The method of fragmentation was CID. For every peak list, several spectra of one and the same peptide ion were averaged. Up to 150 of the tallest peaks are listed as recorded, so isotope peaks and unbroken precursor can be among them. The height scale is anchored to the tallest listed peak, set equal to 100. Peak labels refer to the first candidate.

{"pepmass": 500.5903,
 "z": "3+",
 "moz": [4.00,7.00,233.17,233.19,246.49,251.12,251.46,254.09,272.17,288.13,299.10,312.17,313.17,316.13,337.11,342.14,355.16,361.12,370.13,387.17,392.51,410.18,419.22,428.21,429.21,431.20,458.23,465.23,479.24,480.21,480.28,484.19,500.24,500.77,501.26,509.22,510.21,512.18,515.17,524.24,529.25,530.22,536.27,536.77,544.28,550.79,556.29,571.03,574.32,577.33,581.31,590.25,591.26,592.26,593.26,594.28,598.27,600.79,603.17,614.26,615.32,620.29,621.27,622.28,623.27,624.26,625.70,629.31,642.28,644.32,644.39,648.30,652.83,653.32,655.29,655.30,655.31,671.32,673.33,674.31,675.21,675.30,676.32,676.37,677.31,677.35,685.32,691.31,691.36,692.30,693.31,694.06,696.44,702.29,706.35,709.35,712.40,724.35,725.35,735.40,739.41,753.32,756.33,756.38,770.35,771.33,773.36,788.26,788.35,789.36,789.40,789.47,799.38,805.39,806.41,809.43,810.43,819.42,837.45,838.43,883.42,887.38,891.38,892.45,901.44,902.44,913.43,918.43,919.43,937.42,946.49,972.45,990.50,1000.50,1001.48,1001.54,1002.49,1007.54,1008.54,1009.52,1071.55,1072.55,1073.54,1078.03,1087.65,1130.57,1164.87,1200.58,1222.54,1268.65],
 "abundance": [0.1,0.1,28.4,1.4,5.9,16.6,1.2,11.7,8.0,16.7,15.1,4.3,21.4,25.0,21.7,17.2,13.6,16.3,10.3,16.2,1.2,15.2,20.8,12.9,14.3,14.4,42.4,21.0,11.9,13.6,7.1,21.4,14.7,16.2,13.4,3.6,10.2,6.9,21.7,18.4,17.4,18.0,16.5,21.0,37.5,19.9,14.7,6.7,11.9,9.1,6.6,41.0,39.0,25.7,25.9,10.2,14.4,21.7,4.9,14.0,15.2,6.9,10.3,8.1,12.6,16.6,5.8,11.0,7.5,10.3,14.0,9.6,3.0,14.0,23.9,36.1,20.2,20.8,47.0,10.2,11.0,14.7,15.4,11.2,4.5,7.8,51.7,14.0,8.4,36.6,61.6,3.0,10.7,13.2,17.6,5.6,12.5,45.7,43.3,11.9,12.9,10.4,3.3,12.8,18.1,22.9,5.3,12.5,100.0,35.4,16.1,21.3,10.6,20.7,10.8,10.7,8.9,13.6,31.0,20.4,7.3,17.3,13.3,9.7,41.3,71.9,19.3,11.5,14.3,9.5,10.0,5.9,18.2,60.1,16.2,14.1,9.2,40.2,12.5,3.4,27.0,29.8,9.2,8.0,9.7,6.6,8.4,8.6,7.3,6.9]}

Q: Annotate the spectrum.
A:
272.17 a2
387.17 internal WEA
429.21 b3
431.20 y3
480.28 y4-64
536.27 y9^2
536.77 y9^2 iso1
544.28 y4
581.31 b5-18
600.79 y10^2
655.31 y5-18
673.33 y5
685.32 y11-17^2
712.40 b6
724.35 y6-64
725.35 y6-64 iso1
770.35 y6-18
771.33 y6-17
788.35 y6
789.36 y6 iso1
883.42 y7-18
901.44 y7
1000.50 y8
1007.54 y9-64
1008.54 y9-64 iso1
1071.55 y9
1072.55 y9 iso1
1200.58 y10

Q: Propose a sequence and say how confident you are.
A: IWEAVLDELM[+15.9949]HK
Conf.: 0.99

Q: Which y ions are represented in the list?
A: y3, y4, y5, y6, y7, y8, y9 and y10.

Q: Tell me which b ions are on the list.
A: b3 and b6.

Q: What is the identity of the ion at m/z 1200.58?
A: The annotation at m/z 1200.58 is y10, which stands for the last 10 residues (EAVLDELMHK), charge 1+.

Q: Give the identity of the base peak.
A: The ion at m/z 788.35 is y6, corresponding to the last 6 residues (DELMHK), charge 1+.